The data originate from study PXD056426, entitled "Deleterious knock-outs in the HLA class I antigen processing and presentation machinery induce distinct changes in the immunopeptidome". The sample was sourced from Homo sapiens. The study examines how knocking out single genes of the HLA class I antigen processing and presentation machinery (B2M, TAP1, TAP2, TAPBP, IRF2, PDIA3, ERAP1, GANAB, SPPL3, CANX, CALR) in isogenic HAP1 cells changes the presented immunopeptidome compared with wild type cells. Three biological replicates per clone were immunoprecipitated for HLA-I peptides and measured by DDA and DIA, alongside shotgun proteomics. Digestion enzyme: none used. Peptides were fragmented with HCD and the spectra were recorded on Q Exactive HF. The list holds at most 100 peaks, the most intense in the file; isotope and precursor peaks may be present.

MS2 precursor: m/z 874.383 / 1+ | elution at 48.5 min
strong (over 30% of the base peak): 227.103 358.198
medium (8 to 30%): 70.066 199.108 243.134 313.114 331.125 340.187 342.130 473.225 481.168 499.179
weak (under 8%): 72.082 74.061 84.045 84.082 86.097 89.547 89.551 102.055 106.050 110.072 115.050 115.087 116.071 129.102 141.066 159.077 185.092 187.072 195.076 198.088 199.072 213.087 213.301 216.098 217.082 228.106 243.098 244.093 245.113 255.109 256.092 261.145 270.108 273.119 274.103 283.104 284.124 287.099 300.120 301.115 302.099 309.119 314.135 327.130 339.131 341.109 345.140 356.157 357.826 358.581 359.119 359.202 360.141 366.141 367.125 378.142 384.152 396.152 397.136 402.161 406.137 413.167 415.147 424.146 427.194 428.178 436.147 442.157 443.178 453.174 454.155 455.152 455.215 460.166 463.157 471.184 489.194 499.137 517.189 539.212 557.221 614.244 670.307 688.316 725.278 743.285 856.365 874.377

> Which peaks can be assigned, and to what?
70.07	Imm-P
74.06	Imm-T
84.05	Imm-E-H2O
86.10	Imm-L/I
102.06	Imm-E
115.05	internal GG
159.08	a2+
185.09	internal DP-CO
187.07	b2+
199.07	internal TD-H2O
199.11	internal PE-CO
213.09	internal DP
216.10	a3+
217.08	internal TD
227.10	internal PE
228.11	internal PE isotope
243.13	y2-H2O+
244.09	b3+
256.09	internal GTD-H2O
261.15	y2+
273.12	a4+
274.10	internal GTD
283.10	b4-H2O+
301.12	b4+
314.14	internal TDP
331.13	internal GGTD
340.19	y3-H2O+
342.13	internal DPE
345.14	internal EGGT
358.20	y3+
359.20	y3+ isotope
384.15	b5-H2O+
402.16	b5+
443.18	internal TDPE
455.22	y4-H2O+
473.23	y4+
489.19	a6+
499.18	b6-H2O+
517.19	b6+
614.24	b7+
670.31	y7-H2O+
688.32	y7+
725.28	b8-H2O+
743.29	b8+
856.37	precursor-H2O+
874.38	precursor+

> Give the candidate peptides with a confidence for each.
GEGGTDPEL
Est. probability: 99%